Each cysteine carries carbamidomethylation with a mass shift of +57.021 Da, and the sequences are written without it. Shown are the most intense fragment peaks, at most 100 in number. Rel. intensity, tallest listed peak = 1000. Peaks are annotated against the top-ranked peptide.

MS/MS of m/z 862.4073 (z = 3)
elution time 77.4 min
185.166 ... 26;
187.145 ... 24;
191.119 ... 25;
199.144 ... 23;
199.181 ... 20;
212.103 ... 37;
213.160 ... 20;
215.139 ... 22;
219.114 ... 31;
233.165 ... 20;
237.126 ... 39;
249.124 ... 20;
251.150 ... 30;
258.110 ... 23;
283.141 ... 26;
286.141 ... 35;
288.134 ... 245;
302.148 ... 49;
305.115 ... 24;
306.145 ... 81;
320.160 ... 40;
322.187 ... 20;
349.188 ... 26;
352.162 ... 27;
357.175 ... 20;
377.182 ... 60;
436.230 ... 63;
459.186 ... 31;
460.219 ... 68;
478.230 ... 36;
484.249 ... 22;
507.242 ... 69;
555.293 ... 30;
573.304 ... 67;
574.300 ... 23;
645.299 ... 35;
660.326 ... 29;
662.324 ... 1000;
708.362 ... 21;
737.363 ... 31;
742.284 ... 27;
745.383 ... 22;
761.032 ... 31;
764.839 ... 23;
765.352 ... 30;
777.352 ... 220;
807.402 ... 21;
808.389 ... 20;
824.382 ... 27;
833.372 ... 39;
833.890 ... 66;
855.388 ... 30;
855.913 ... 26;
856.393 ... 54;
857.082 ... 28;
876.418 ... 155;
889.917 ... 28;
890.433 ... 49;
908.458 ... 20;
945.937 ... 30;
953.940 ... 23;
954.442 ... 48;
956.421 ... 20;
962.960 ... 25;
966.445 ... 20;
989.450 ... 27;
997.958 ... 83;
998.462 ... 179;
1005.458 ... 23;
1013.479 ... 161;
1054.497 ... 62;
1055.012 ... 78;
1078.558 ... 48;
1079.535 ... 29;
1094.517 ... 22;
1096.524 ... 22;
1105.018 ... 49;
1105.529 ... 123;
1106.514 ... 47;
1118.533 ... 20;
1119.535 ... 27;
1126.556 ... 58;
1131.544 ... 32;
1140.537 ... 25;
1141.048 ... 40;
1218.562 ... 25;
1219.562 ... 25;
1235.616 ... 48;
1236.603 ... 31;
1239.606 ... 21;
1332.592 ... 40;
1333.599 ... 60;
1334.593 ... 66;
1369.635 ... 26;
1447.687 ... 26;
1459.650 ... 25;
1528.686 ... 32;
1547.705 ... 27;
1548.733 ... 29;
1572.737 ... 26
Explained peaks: none made
Plausible peptides: unknown
Neutral mass: 2584.200 Da

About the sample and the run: Sample source (organism): Homo sapiens. Proteolysis was carried out with trypsin. Run on Q Exactive HF.